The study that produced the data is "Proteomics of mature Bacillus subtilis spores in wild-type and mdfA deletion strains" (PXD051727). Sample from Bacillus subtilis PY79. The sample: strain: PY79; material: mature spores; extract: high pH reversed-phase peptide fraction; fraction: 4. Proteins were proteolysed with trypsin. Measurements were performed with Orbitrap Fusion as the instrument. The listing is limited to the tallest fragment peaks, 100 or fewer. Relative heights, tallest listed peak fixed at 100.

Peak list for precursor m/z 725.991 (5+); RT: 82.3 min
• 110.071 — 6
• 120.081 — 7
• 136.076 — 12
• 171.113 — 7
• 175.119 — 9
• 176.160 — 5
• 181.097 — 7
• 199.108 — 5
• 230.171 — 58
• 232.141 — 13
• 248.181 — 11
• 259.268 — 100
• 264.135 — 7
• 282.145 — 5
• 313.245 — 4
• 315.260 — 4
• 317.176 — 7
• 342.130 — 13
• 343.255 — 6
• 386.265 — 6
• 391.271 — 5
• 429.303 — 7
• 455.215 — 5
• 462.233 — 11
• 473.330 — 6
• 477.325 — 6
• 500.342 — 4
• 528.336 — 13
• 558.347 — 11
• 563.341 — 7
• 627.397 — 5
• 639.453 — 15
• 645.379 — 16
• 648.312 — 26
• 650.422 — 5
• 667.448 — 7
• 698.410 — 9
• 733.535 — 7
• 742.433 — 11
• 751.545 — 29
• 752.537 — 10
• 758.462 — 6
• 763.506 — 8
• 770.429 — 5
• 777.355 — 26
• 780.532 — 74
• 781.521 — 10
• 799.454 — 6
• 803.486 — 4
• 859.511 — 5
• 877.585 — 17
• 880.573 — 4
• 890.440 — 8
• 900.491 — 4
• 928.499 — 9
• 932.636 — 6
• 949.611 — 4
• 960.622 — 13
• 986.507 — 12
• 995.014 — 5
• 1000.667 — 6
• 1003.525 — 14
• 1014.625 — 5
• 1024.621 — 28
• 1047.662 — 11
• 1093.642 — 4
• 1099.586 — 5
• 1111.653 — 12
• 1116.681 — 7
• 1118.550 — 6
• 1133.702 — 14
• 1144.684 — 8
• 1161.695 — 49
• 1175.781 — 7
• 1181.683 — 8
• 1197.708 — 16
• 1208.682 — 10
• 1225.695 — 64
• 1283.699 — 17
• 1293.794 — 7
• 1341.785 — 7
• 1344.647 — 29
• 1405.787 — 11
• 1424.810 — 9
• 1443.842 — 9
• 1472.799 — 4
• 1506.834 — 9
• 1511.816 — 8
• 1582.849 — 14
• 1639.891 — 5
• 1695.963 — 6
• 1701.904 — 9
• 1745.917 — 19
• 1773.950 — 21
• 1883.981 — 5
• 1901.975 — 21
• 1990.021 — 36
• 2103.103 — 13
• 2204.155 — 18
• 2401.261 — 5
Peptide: (tmt)-RPAILPM(ox)SNPTTLSEAK(tmt)PEDLIEWTEGR - 0.99
Theoretical neutral mass: 3624.9227 Da
Matched intensity: 52%
Cleavages seen: 19 of 27
Protein match: NAD-dependent malic enzyme 3 (malS, O34389)
Protein positions: 415-442
Fragment assignments: y1 = 175.119 | y3^2 = 181.097 | intact tag = 230.171 | y2 = 232.141 | int. PED = 342.130 | int. PEDL = 455.215 | y4 = 462.233 | int. EAK(tmt) = 558.347 | a4 = 639.453 | int. SEAK(tmt) = 645.379 | y5 = 648.312 | b4-NH3 = 650.422 | b4 = 667.448 | a5 = 752.537 | b5-NH3 = 763.506 | y6 = 777.355 | b5 = 780.532 | b6 = 877.585 | y7 = 890.440 | b7-CH4SO = 960.622 | y15^2 = 995.014 | y8 = 1003.525 | b7 = 1024.621 | b8-CH4SO = 1047.662 | b8-H2O = 1093.642 | b8 = 1111.653 | y9 = 1118.550 | b9-CH4SO = 1161.695 | a9 = 1197.708 | b9 = 1225.695 | y11 = 1344.647 | b11-H2O = 1405.787 | b12-H2O = 1506.834 | b24^2 = 1582.849 | y12 = 1701.904 | y14-H2O = 1883.981 | y14 = 1901.975 | y19 = 2401.261